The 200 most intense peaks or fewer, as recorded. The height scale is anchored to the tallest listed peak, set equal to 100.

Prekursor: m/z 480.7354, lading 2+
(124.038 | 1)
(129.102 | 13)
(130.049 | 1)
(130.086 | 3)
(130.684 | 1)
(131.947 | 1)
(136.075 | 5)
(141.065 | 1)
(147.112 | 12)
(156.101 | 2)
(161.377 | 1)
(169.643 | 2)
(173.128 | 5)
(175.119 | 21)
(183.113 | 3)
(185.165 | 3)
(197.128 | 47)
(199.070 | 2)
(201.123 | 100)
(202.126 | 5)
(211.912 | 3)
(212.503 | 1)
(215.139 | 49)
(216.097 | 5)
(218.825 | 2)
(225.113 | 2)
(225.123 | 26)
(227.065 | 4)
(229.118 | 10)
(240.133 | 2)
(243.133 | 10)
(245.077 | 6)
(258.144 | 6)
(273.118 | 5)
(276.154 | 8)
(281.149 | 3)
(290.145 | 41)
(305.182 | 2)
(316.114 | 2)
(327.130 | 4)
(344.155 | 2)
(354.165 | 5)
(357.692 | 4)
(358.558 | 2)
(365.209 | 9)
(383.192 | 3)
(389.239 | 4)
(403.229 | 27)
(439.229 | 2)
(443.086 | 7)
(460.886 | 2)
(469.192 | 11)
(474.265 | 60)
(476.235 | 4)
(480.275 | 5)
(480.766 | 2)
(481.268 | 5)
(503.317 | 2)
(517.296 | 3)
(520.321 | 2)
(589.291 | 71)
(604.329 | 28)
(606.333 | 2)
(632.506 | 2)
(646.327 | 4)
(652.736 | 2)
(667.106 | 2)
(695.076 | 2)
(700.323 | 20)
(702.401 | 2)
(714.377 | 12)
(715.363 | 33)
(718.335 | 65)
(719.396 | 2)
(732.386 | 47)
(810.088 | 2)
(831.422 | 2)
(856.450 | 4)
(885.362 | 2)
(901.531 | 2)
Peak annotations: y1 +R at 175.119, y2 +D at 290.145, y3 +I at 403.229, y4 +A at 474.265, y5 +D at 589.291, y6 +E at 718.335, y7 +L at 831.422, b2 +EL at 243.133, y2-NH3 at 273.118, y6-H2O at 700.323, b2-H2O at 225.123, b3-H2O at 354.165, b4-H2O at 469.192, a2 at 215.139, internal-ID-CO at 201.123, internal-ED-H2O at 227.065, internal-ID at 229.118, internal-ED at 245.077, internal-EDA at 316.114, internal-ID-CO iso1 at 202.126
Sequence: ELEDAIDR (firm)
PTMs: none
Mass error: +0.3 ppm
Share of listed intensity explained: 61%
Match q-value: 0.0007
Stretches of unproven order: none

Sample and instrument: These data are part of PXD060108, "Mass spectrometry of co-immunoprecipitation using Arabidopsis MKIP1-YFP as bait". Organism(s): Arabidopsis thaliana. The digestion used trypsin. For these measurements the instrument was Q Exactive. Where isotope peaks gave a fragment's charge, it was converted to its singly charged m/z.